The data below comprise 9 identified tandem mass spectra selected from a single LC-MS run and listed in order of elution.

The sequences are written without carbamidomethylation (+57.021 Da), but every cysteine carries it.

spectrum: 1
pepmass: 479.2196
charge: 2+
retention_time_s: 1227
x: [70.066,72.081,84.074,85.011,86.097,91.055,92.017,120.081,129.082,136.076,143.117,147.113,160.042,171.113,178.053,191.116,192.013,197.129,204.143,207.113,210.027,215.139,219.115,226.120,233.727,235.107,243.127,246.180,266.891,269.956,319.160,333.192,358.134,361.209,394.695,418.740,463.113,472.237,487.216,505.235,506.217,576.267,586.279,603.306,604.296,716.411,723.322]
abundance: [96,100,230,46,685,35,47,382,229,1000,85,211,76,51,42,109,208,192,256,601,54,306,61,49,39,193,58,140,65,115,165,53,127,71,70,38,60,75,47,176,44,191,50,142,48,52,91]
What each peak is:
  147.113 y1 +K
  319.160 y3 +DG
  505.235 y5 +GE
  576.267 y6 +A
  723.322 y7 +F
  235.107 b2 +YA
  487.216 y5-H2O
  207.113 a2
  191.116 internal AF-CO
  219.115 internal AF
  120.081 imm. F
  136.076 imm. Y
Sequences that fit:
1. YAFAGEDGK (99%)

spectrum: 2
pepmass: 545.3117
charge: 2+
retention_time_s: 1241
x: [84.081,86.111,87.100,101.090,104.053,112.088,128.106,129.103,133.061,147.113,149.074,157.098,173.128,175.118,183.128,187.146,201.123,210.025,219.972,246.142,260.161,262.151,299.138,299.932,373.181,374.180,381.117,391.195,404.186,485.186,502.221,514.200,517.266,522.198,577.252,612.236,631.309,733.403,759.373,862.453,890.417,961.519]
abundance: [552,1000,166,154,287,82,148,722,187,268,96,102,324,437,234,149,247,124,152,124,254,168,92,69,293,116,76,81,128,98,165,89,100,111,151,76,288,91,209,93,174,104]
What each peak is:
  147.113 y1 +K
  733.403 y7
  862.453 y8 +E
  961.519 y9 +V
  129.103 y1-H2O
  84.081 imm. K-NH3
Sequences that fit:
1. KVESGSIELK (90%)

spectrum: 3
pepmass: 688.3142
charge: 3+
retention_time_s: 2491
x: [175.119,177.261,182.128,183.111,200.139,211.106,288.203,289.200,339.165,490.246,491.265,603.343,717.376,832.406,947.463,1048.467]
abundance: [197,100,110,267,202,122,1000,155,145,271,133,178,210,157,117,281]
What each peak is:
  175.119 y1 +R
  288.203 y2 +I
  603.343 y5 +LSD
  717.376 y6 +N
  832.406 y7 +D
  1048.467 y9 +TD
  211.106 b2-NH3
  339.165 b3-NH3
  200.139 a2
Sequences that fit:
1. QVQTNDNSQTDDNLSDIR (90%)

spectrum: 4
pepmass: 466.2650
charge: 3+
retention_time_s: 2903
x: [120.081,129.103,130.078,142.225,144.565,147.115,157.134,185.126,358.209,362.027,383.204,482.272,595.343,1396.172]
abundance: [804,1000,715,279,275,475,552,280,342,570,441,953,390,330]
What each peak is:
  147.115 y1 +K
  358.209 y7++
  383.204 b3 +RPE
  482.272 b4 +V
  129.103 y1-H2O
Sequences that fit:
1. RPEVLSPAGTLEK (90%)

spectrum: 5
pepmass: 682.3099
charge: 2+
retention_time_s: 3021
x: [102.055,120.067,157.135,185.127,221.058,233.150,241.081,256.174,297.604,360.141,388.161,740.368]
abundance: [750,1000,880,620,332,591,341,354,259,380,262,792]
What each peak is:
  120.067 y1 +T
  233.150 y2 +L
  185.127 b2 +AL
  102.055 y1-H2O
  157.135 a2
  360.141 internal EET
Sequences that fit:
1. ALAEEEETEELT (90%)

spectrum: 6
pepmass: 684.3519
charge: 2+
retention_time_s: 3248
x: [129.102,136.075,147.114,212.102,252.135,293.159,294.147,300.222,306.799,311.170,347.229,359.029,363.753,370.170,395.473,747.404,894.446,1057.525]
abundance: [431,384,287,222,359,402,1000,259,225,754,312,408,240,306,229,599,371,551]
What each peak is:
  147.114 y1 +K
  347.229 y3 +SI
  747.404 y9
  1057.525 y11 +YF
  212.102 b2 +NP
  311.170 b3 +V
  129.102 y1-H2O
  293.159 b3-H2O
  294.147 b3-NH3
  136.075 imm. Y
Sequences that fit:
1. NPVYFGGGSAASIK (90%)

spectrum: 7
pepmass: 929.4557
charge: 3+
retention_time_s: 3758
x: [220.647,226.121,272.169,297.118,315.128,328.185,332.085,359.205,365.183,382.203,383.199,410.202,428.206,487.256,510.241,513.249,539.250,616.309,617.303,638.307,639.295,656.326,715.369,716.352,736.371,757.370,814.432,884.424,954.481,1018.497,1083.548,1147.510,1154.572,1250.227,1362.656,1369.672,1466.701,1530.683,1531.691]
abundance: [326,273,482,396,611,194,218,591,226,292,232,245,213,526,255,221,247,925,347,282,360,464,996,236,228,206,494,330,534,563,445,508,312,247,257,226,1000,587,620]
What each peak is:
  272.169 y2 +PR
  359.205 y3 +S
  487.256 y4 +Q
  616.309 y5 +E
  715.369 y6 +V
  814.432 y7 +V
  1018.497 y9 +GM(+15.99)
  1362.656 y13
  1530.683 y15 +PA
  315.128 b3 +EAN
  428.206 b4 +I
  656.326 b6 +EV
  884.424 b8 +VE
  1154.572 y11-CH4SO
  297.118 b3-H2O
  410.202 b4-H2O
  539.250 b5-H2O
  638.307 b6-H2O
  639.295 b6-NH3
  328.185 internal EVV
  1531.691 y15 M+1
Sequences that fit:
1. EANIEVVEVTTAPAGSAEGM(+15.99)VVEQSPR (90%)

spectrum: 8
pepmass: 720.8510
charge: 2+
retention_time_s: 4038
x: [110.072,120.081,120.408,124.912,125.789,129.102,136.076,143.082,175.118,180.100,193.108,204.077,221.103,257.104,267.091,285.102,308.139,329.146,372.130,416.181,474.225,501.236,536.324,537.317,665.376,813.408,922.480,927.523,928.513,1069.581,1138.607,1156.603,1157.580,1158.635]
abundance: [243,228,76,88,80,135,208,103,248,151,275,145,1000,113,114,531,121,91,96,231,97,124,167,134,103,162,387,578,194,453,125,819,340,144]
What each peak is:
  175.118 y1 +R
  536.324 y4 +FLT
  1069.581 y9
  1156.603 y10 +S
  285.102 b2 +M(+15.99)H
  372.130 b3 +S
  1138.607 y10-H2O
  221.103 b2-CH4SO
  267.091 b2-H2O
  257.104 a2
  110.072 imm. H
  120.081 imm. F
Sequences that fit:
1. M(+15.99)HSFGSIEFLTR (90%)

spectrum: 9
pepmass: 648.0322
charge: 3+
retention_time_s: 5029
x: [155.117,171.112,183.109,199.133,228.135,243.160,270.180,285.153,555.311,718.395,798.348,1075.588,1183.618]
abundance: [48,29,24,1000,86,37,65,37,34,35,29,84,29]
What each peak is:
  718.395 y6
  1075.588 y9 +PFL
  228.135 b2 +NI
  285.153 b3 +G
Sequences that fit:
1. NIGLVLQEPFLYHGTIK (90%)

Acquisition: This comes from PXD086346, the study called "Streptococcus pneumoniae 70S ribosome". Source organism: Streptococcus pneumoniae TIGR4. Experimental condition: strain: TIGR4; material: purified 70S ribosome; genotype: wild type; extract: in-gel trypsin digest, three gel slices. The peptides come from proteins digested with trypsin. Instrument: Q Exactive HF.